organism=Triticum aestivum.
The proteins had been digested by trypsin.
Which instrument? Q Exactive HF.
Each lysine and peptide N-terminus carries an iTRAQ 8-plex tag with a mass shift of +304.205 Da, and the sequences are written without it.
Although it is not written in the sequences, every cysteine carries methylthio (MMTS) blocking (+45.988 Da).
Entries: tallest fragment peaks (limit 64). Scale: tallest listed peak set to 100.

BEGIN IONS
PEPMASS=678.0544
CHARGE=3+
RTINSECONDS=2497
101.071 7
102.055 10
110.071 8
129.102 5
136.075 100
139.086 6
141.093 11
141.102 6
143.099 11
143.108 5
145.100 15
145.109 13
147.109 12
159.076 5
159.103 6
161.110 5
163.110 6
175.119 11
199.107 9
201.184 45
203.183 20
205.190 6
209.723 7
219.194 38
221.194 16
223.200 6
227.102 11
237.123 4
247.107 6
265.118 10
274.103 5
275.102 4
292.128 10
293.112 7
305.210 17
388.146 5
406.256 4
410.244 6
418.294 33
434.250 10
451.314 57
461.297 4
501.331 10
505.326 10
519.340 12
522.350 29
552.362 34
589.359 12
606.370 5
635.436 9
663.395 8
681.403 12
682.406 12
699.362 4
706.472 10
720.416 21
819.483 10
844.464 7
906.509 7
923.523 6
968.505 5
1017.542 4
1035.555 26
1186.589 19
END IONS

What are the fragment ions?
136.075,imm. Y
451.314,y1
522.350,y2
1035.555,b7
720.416,b4
305.210,tag ion
706.472,y4
819.483,b5
102.055,imm. E
505.326,b2
635.436,y3
101.071,imm. Q
906.509,b6
606.370,b3
406.256,b1
1017.542,b7-H2O

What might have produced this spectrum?
1. TVTNVSEYQAIAK [0.99]